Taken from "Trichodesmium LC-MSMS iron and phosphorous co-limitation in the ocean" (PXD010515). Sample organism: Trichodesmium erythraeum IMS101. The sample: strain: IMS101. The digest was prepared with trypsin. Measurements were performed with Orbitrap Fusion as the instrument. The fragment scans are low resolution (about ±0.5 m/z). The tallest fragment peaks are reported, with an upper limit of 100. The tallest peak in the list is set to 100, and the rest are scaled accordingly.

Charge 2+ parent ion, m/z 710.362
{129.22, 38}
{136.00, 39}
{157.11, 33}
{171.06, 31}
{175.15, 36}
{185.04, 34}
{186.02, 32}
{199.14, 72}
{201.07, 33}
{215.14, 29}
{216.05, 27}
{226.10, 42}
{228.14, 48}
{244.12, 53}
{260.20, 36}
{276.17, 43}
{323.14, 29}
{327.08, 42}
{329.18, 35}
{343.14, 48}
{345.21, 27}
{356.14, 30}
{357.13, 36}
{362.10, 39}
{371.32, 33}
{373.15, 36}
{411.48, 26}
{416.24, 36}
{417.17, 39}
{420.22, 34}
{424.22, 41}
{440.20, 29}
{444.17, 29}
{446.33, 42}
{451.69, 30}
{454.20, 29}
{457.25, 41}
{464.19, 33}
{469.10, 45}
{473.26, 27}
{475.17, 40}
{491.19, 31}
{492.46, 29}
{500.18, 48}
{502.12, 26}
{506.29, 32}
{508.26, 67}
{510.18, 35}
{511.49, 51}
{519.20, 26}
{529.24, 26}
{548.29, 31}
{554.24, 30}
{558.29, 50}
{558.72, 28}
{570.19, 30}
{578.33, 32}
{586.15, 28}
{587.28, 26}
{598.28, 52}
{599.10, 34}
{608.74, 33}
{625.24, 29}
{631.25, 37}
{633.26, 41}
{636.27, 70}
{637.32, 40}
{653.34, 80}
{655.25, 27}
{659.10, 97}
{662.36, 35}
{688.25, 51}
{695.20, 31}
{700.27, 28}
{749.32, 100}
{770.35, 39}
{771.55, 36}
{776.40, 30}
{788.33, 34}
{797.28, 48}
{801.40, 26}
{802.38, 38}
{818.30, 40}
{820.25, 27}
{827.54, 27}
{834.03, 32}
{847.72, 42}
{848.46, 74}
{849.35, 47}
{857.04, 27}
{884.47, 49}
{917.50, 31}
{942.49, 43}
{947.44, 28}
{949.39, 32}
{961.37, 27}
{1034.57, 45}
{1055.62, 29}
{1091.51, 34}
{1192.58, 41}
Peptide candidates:
  INTGSVVLNDMEK (high)
Modifications: none
Molecular formula: C59H102N16O22S
Theoretical neutral mass: 1418.7075 Da
Explained intensity: 16%
Backbone bonds with an ion: 8 of 12
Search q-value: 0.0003
From protein: GmrSD restriction endonucleases N-terminal domain-containing protein (Tery_4676, Q10VT2)
Protein positions: 180-192
Species: Trichodesmium erythraeum
Measured neutral mass: 1418.709 Da
Order not shown by the fragments: I1-N2, N9-M11, E12-K13
Identified fragments: 228.14 b2, 276.17 y2, 329.18 b3, 473.26 b5, 554.24 b6-H2O, 636.27 y5, 749.32 y6, 848.46 y7, 849.35 y7 13C, 947.44 y8, 1034.57 y9, 1091.51 y10, 1192.58 y11